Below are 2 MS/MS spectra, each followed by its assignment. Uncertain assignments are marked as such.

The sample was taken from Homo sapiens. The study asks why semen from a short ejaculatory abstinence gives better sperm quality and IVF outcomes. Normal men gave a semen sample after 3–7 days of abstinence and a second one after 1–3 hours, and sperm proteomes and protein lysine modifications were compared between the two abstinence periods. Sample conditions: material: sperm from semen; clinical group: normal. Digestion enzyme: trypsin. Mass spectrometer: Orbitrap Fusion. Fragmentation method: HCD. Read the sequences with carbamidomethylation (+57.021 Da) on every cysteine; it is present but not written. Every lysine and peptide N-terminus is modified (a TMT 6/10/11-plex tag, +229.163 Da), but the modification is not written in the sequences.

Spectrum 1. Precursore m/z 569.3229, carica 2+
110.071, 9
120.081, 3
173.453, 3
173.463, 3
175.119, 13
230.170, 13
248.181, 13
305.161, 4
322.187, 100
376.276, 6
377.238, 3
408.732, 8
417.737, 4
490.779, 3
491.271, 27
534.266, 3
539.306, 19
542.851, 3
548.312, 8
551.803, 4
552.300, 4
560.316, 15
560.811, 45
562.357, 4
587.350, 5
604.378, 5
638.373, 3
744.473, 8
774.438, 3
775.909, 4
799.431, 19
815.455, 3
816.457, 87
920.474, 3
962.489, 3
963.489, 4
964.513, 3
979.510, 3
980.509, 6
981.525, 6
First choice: FARPDFR
Assignment confidence: favoured, 80%
What each peak is: y2 322.19; b5 816.46; prec-NH3++ 560.81; b5-NH3 799.43; prec-H2O++ 560.32; tag ion 230.17; y1 175.12; b5++ 408.73; b3 604.38; b3-NH3 587.35; y2-NH3 305.16; imm F 120.08; y4 534.27; b1 377.24

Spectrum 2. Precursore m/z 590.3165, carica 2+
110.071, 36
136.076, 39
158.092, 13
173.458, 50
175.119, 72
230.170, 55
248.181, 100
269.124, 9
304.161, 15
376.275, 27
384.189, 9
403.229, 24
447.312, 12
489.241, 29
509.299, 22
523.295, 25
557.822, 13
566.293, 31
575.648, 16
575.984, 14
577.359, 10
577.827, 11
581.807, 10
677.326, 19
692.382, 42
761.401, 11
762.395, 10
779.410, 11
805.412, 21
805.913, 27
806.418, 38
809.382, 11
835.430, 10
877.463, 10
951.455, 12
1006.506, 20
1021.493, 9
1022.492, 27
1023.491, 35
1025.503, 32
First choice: YEAVSPER
Assignment confidence: uncertain, 40%
Could also be: DFLSSPER (uncertain, 40%)
What each peak is for the first candidate: y1 175.12; tag ion 230.17; b4 692.38; imm Y 136.08; y2 304.16; y1-NH3 158.09; b5 779.41; b5-H2O 761.40; prec-NH3++ 581.81; y3-NH3 384.19